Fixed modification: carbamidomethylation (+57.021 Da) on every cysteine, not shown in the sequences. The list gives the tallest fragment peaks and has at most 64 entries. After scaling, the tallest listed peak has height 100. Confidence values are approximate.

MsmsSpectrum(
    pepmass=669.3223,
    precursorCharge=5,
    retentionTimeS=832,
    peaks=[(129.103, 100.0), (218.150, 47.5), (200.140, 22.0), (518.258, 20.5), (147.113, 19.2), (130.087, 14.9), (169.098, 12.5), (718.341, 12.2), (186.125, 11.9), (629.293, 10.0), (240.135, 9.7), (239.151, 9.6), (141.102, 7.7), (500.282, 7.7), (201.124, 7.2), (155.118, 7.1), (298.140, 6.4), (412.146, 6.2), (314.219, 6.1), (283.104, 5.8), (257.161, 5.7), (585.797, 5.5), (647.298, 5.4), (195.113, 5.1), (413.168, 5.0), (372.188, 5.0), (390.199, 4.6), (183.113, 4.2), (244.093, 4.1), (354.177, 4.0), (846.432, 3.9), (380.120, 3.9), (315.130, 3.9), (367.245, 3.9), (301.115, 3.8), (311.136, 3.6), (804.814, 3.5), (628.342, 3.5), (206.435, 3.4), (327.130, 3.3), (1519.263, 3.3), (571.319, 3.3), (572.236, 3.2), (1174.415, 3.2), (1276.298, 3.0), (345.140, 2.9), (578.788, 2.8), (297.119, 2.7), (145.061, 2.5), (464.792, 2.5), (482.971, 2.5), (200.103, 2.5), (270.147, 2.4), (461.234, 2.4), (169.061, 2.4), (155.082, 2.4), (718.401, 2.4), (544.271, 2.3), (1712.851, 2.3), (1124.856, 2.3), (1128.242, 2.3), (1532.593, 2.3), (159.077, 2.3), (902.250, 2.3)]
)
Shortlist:
#1 KGKADAGKEGNNPAEN(deam)GDAKTDQAQKAEGAGDAK: more likely than not, 65%
#2 KGKADAGKEGNNPAENGDAKTDQ(deam)AQKAEGAGDAK: less likely, 10%
#3 KGKADAGKEGNNPAENGDAKTDQAQ(deam)KAEGAGDAK: less likely, 10%
Protein: Non-histone chromosomal protein HMG-17 (HMGN2, P05204) | Species: Homo sapiens | Observed mass: 3341.575 Da
Annotated peaks under the best match: {"y1-H2O": 129.10, "y1-NH3": 130.09, "y1": 147.11, "b2-NH3": 169.10, "b2": 186.13, "internal QA": 200.10, "y2-H2O": 200.14, "y2-NH3": 201.12, "y2": 218.15, "internal DQ": 244.09, "internal QK": 257.16, "internal EGN-H2O": 283.10, "internal PAE": 298.14, "internal EGN": 301.12, "b3": 314.22, "internal DQA": 315.13, "internal TDQ-H2O": 327.13, "internal TDQ": 345.14, "b4-H2O": 367.25, "y4-H2O": 372.19, "y4": 390.20, "internal PAEN(deam)": 413.17, "y5": 461.23, "b5": 500.28, "y6": 518.26, "b6": 571.32, "y12-NH3 2+": 578.79, "b12 2+": 585.80, "b7": 628.34, "y7-H2O": 629.29, "y7": 647.30, "y8": 718.34, "y9": 846.43}

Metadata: The specimen is from Homo sapiens. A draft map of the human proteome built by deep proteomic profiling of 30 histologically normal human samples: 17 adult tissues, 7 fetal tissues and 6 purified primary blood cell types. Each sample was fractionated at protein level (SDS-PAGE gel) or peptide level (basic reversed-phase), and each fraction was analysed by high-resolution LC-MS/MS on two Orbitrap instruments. Recorded for this sample: clinical group: histologically normal; time: fetal; material: testis; extract: basic reversed-phase peptide fractionation; method: basic reversed-phase fractionation, LTQ Orbitrap Elite; fraction: 15. Peptides were produced with trypsin as the protease. MS2 fragmentation method: HCD.